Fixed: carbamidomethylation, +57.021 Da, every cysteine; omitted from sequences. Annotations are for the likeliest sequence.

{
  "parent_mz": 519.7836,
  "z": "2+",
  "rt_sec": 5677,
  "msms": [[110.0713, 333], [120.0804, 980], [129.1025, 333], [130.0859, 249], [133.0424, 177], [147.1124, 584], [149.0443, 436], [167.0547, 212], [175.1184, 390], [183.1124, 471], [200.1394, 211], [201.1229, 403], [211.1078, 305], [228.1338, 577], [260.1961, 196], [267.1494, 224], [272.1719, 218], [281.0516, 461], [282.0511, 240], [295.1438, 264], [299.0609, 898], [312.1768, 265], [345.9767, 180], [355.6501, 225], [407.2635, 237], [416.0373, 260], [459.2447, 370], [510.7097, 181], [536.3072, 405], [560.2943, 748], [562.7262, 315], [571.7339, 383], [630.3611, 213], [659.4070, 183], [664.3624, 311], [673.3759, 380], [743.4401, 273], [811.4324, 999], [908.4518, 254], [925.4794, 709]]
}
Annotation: 147.1124 y1 +K, 260.1961 y2 +L, 407.2635 y3 +F, 536.3072 y4 +E, 664.3624 y5 +Q, 811.4324 y6 +F, 925.4794 y7 +N, 228.1338 b2 +LN, 129.1025 y1-18, 130.0859 y1-17, 908.4518 y7-17, 211.1078 b2-17, 200.1394 a2, 120.0804 imm(F)
Hits:
#1 LNFQEFLK: 0.99
Modified residues: none
Chemical formula: C50H75N11O13
Calculated mass: 1037.5546 Da
Explained intensity: 42%
Precursor neutral mass: 1037.553 Da

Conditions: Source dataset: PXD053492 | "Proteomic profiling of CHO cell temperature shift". The sample was obtained from Cricetulus griseus. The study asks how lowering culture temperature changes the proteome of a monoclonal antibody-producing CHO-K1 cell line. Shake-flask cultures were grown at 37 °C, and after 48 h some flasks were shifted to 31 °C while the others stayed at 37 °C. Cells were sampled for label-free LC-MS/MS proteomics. Sample details: strain: CHO-K1 (monoclonal antibody producing); material: cells; medium: SFM-II; treatment: temperature shift to 31 °C. Digestion enzyme: trypsin. Fragmentation: HCD; instrument: Orbitrap Eclipse.